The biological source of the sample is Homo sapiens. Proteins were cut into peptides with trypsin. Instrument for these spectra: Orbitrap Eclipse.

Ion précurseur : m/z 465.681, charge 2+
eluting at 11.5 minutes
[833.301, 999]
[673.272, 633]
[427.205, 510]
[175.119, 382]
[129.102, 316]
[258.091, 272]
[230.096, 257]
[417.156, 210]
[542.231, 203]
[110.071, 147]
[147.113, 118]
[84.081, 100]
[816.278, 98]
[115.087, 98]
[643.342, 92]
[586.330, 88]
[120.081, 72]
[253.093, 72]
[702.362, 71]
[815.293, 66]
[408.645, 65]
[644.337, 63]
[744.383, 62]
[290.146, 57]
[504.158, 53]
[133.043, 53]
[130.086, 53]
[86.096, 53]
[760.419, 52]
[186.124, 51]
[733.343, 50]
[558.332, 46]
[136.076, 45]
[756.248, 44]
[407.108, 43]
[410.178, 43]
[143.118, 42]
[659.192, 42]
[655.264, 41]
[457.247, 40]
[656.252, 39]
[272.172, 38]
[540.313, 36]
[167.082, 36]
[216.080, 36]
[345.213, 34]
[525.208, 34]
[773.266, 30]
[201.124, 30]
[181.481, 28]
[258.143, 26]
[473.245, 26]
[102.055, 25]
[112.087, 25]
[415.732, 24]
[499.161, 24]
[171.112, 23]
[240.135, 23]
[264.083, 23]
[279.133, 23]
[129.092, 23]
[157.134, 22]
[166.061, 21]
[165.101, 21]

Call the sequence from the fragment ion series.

The precursor at m/z 465.681 with charge 2+ has a neutral mass of 929.347 Da.

Starting from water plus a proton (19.018), the y series reads from the C-terminus:
y1 175.119: +156.101 = R
y2 290.146: +115.027 = D
y3 427.205: +137.059 = H
y4 542.231: +115.026 = D
y5 673.272: +131.041 = M
y6 833.301: +160.029 = C(+57.02)
What is left from the last y ion to MH+: 97.05 = P

b ladder, starting at 1.007 for a proton, read from the N-terminus:
b2 258.091: +257.084 = possibly C(+57.02) + P, or E + Q
b4 504.158: +246.067 = possibly D + M
b6 756.248: +252.090 = possibly D + H
Step from the final b ion to the whole peptide (MH+ - H2O): 156.10 = R

Peptide: PC[Carbamidomethyl]MDHDR | calculated mass: 929.348 Da.

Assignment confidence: 99%
Fragment assignments: y1 175.119 | y2 290.146 | y3 427.205 | y4 542.231 | y5 673.272 | y6 833.301 | y6²⁺ 417.156 | b2 258.091 | b4 504.158 | b6 756.248 | y3-NH3 410.178 | y4-NH3 525.208 | y5-H2O 655.264 | y5-NH3 656.252 | y6-H2O 815.293 | y6-NH3 816.278 | y6-NH3²⁺ 408.645 | a2 230.096 | internal DH 253.093 | internal C[Carbamidomethyl]MD 407.108 | internal MDHD 499.161 | imm H 110.071 | imm R-NH3 112.087 | imm C(cam) 133.043